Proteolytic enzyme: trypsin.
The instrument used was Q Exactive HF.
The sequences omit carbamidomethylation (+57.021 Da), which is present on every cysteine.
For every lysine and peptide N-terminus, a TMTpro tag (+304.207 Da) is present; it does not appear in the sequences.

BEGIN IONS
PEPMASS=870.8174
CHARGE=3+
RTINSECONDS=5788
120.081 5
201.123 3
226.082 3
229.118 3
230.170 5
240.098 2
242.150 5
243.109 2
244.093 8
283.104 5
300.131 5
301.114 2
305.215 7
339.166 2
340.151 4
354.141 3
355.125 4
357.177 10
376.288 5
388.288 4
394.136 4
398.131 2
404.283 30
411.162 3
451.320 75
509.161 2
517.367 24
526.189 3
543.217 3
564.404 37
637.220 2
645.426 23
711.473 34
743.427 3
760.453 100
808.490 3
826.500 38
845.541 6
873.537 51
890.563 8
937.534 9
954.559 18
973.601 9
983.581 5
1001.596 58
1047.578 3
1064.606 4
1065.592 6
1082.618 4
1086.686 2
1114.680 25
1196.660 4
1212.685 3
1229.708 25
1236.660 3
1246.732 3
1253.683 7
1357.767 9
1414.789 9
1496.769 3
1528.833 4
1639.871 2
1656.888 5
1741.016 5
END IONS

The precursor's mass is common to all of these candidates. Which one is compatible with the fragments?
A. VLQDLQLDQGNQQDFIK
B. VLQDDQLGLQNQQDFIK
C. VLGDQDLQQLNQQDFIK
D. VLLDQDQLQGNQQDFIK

Pick A, VLQDLQLDQGNQQDFIK.

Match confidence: secure
Peak assignments: 451.320 is y1+; 564.404 is y2+; 711.473 is y3+; 826.500 is y4+; 954.559 is y5+; 1082.618 is y6+; 1196.660 is y7+; 1253.683 is y8+; 1496.769 is y10+; 404.283 is b1+; 517.367 is b2+; 645.426 is b3+; 760.453 is b4+; 873.537 is b5+; 1001.596 is b6+; 1114.680 is b7+; 1229.708 is b8+; 1357.767 is b9+; 1414.789 is b10+; 1528.833 is b11+; 1656.888 is b12+; 808.490 is y4-H2O+; 937.534 is y5-NH3+; 1064.606 is y6-H2O+; 1065.592 is y6-NH3+; 1236.660 is y8-NH3+; 743.427 is b4-NH3+; 983.581 is b6-H2O+; 1212.685 is b8-NH3+; 1639.871 is b12-NH3+; 376.288 is a1+; 845.541 is a5+; 973.601 is a6+; 1086.686 is a7+; 201.123 is internal-DL-CO; 229.118 is internal-DL; 242.150 is internal-LQ; 243.109 is internal-NQ; 244.093 is internal-QD; 300.131 is internal-QGN; 301.114 is internal-DQG; 357.177 is internal-LQD; 120.081 is immonium F; 305.215 is tag ion